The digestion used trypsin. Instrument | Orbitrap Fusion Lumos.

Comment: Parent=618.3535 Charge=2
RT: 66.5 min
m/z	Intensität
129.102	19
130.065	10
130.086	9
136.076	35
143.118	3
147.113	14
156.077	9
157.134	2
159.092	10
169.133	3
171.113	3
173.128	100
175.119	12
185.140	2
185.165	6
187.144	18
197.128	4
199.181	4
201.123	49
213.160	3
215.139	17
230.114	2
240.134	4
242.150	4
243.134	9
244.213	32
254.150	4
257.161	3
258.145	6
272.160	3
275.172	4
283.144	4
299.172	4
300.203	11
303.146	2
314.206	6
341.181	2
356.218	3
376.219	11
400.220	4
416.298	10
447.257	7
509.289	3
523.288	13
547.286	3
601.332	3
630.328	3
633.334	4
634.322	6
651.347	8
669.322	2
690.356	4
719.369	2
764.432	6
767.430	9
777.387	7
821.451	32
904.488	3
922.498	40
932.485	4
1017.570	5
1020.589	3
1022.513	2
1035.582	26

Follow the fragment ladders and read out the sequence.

Precursor at m/z 618.3535 and 2+, hence neutral mass 1234.692 Da.

y series, read from the C-terminus, starting from water plus a proton (19.018):
y1 147.113: +128.095 = K
y2 275.172: +128.059 = Q
y3 376.219: +101.047 = T
y4 523.288: +147.069 = F
y5 651.347: +128.059 = Q
y6 764.432: +113.085 = L/I
y7 821.451: +57.019 = G
y8 922.498: +101.047 = T
y9 1035.582: +113.084 = L/I
Step from the final y ion to the whole peptide (MH+): 200.12 = maybe L/I + S, or T + V; order not shown

b series (read from the N-terminus; start 1.007, a proton):
b2 201.123: +200.116 = maybe L/I + S, or T + V; order not shown
b3 314.206: +113.083 = L/I

From these steps alone: {200.116}LTGLQFTQK. I and L are not distinguished.

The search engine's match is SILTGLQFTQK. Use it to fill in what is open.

Gap 200.116 -> SI (200.116)
Calculated mass 1234.692 Da; observed 1234.692 Da.

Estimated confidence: 99%
Assigned peaks: y1 +K at 147.113; y2 +Q at 275.172; y3 +T at 376.219; y4 +F at 523.288; y5 +Q at 651.347; y6 +L at 764.432; y7 +G at 821.451; y8 +T at 922.498; y9 +L at 1035.582; b2 +SI at 201.123; b3 +L at 314.206; y1-H2O at 129.102; y1-NH3 at 130.086; y2-H2O at 257.161; y2-NH3 at 258.145; y5-H2O at 633.334; y5-NH3 at 634.322; y8-H2O at 904.488; y9-H2O at 1017.570; y9-H2O 2+ at 509.289; a2 at 173.128; int(GL-CO) at 143.118; int(GL) at 171.113; int(LT-CO) at 187.144; int(LT-H2O) at 197.128; int(LT) at 215.139; int(TQ) at 230.114; int(LQ) at 242.150; int(LTG-H2O) at 254.150; int(LTG) at 272.160; int(GLQ) at 299.172; int(TGLQ) at 400.220